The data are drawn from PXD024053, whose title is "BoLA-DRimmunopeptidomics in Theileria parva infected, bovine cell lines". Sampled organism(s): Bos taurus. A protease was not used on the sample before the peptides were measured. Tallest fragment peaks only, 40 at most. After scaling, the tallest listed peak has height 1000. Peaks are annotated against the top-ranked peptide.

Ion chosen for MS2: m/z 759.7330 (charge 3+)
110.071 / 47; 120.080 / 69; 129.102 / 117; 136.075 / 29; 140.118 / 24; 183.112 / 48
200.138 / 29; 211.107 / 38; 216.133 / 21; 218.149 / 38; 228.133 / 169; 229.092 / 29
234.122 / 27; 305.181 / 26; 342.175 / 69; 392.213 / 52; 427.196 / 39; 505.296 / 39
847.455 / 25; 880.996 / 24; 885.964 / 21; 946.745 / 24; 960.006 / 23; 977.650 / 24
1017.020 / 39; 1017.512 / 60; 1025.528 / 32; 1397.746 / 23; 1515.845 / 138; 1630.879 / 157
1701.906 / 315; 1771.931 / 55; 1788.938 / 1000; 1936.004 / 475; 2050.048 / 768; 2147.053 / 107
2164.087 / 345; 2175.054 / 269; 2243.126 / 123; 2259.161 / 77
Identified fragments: 218.149: y2 | 305.181: y3 | 392.213: y4 | 505.296: y5 | 847.455: y8 | 1515.845: y14 | 1630.879: y15 | 1701.906: y16 | 1788.938: y17 | 1936.004: y18 | 2050.048: y19 | 1025.528: y19++ | 2164.087: y20 | 228.133: b2 | 342.175: b3 | 885.964: y17-H2O++ | 1017.020: y19-NH3++ | 2147.053: y20-NH3 | 211.107: b2-NH3 | 200.138: a2 | 216.133: internal SK | 229.092: internal NN | 120.080: imm(F)
Peptide: LNNFSADQVTRALENVLSSKA
Assignment confidence: 0.99
Modifications: none
Calculated monoisotopic mass: 2276.1761 Da
Error: +0.5 ppm
Matched intensity: 79%
Bond coverage: 12 of 20
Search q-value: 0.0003
Observed mass: 2276.177 Da
Order taken from the database: Q8-L13, E14-V16, K20-A21